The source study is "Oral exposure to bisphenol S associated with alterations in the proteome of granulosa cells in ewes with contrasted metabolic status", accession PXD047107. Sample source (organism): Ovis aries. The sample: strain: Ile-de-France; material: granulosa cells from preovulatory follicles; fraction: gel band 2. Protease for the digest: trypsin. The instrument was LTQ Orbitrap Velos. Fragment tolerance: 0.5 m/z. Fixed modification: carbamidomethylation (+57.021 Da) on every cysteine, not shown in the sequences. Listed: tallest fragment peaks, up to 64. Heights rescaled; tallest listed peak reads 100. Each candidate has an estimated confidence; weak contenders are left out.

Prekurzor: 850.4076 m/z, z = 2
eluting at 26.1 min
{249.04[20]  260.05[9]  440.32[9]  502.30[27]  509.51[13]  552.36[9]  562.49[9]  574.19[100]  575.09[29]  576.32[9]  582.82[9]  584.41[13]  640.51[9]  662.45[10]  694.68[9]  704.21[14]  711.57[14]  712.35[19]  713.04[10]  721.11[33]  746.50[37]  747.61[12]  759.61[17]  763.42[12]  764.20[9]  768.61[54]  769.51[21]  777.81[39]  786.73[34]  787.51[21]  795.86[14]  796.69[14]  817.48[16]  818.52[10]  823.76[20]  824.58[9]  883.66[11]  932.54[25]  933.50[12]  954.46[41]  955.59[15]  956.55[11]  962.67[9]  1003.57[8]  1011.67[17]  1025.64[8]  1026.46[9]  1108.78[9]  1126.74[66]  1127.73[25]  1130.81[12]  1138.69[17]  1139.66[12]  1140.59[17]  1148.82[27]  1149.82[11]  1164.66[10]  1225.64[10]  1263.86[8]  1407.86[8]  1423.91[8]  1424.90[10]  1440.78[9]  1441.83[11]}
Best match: YICDHQDALSSKLK + a sodium ion in place of a proton (+21.982 Da) (site open) (90%)
Precursor neutral mass: 1698.801 Da
Assignments:
{249.04[20] [?]  260.05[9] [?]  440.32[9] [?]  502.30[27] [?]  509.51[13] [?]  552.36[9] [b4]  562.49[9] [y5]  574.19[100] [?]  575.09[29] [?]  576.32[9] [?]  582.82[9] [?]  584.41[13] [?]  640.51[9] [?]  662.45[10] [?]  694.68[9] [?]  704.21[14] [?]  711.57[14] [?]  712.35[19] [?]  713.04[10] [?]  721.11[33] [b12(2+)]  746.50[37] [y7]  747.61[12] [y7 isotope]  759.61[17] [?]  763.42[12] [?]  764.20[9] [?]  768.61[54] [b13-H2O(2+) or y13(2+)]  769.51[21] [?]  777.81[39] [b13(2+)]  786.73[34] [?]  787.51[21] [?]  795.86[14] [?]  796.69[14] [?]  817.48[16] [b6]  818.52[10] [b6 isotope]  823.76[20] [?]  824.58[9] [?]  883.66[11] [y8]  932.54[25] [?]  933.50[12] [?]  954.46[41] [b7]  955.59[15] [b7 isotope]  956.55[11] [?]  962.67[9] [?]  1003.57[8] [?]  1011.67[17] [y9]  1025.64[8] [b8]  1026.46[9] [?]  1108.78[9] [?]  1126.74[66] [?]  1127.73[25] [?]  1130.81[12] [y10-H2O]  1138.69[17] [b9]  1139.66[12] [b9 isotope]  1140.59[17] [?]  1148.82[27] [y10]  1149.82[11] [y10 isotope]  1164.66[10] [?]  1225.64[10] [b10]  1263.86[8] [y11]  1407.86[8] [?]  1423.91[8] [y12]  1424.90[10] [?]  1440.78[9] [b12]  1441.83[11] [?]}